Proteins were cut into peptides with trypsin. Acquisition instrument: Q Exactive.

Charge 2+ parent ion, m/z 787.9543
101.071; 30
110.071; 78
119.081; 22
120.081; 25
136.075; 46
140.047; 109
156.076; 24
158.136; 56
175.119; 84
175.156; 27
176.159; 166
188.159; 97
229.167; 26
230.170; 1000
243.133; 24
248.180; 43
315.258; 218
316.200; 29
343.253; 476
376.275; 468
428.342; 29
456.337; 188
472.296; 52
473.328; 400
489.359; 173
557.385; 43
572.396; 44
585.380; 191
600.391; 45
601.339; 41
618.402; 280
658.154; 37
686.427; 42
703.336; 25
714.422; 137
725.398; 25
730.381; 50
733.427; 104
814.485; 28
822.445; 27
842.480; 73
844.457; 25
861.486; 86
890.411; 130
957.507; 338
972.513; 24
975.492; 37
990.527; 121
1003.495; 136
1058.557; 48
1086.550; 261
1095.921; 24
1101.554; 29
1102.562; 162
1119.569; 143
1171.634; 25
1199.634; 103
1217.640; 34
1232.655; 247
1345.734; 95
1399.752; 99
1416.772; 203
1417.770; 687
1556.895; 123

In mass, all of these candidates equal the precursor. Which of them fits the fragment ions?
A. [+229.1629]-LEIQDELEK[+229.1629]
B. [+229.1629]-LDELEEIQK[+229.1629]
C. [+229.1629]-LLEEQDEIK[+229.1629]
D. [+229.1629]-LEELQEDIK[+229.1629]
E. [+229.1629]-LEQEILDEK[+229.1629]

Candidate C: [+229.1629]-LLEEQDEIK[+229.1629]. In terms of matched b and y ions, the counts are 9 for A, 4 for B, 16 for C, 12 for D and 7 for E.

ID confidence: near certain
Assignments:
ion	m/z
y1	376.275
y2	489.359
y3	618.402
y4	733.427
y5	861.486
y6	990.527
y7	1119.569
y8	1232.655
b1	343.253
b2	456.337
b3	585.380
b4	714.422
b5	842.480
b6	957.507
b7	1086.550
b8	1199.634
y3-H2O	600.391
y5-NH3	844.457
y6-H2O	972.513
y7-H2O	1101.554
a1	315.258
a2	428.342
a3	557.385
a4	686.427
a5	814.485
a7	1058.557
a8	1171.634
LE internal	243.133
Q immonium	101.071
tag ion	230.170